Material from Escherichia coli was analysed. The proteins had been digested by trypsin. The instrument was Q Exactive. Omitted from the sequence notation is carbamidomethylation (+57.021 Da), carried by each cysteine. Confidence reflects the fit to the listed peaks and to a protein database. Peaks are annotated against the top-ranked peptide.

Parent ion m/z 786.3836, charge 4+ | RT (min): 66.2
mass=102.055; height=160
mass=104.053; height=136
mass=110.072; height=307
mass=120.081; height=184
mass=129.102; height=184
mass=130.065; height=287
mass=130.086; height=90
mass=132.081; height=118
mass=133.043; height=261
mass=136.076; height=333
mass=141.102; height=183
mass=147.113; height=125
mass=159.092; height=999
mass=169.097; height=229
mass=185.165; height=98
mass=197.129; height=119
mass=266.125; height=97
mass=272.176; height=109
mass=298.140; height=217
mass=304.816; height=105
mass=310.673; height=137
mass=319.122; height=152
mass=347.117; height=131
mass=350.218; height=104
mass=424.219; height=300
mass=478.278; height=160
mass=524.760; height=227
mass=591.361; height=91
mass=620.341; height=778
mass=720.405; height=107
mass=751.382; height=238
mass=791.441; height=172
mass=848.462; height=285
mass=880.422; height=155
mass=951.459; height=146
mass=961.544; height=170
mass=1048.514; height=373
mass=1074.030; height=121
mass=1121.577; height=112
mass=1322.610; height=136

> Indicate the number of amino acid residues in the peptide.
The peptide has 28 residues.

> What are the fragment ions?
102.055 is imm(E); 104.053 is imm(M); 110.072 is imm(H); 129.102 is y1-H2O+; 130.086 is y1-NH3+; 133.043 is imm(C(cam)); 136.076 is imm(Y); 141.102 is internal PA-CO; 147.113 is y1+; 159.092 is imm(W); 169.097 is internal PA; 185.165 is a2+; 197.129 is internal PV; 266.125 is internal HQ; 298.140 is internal PAE; 310.673 is y6++; 319.122 is internal CW-CO; 347.117 is internal CW; 350.218 is b3+; 424.219 is y4+; 478.278 is b4+; 524.760 is y10++; 591.361 is b5+; 620.341 is y6+; 720.405 is b6+; 751.382 is y7+; 791.441 is b7+; 848.462 is b8+; 880.422 is y8+; 951.459 is y9+; 961.544 is b9+; 1048.514 is y10+; 1121.577 is b10+

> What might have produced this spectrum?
{"VIHQLEAGICWINTWGESPAEMPVGGYK": "99%"}

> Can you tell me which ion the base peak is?
The peak at m/z 159.092 is assigned to imm(W), which represents the immonium ion of tryptophan.

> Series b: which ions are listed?
b3, b4, b5, b6, b7, b8, b9 and b10.

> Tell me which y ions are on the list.
y1, y4, y6, y7, y8, y9 and y10.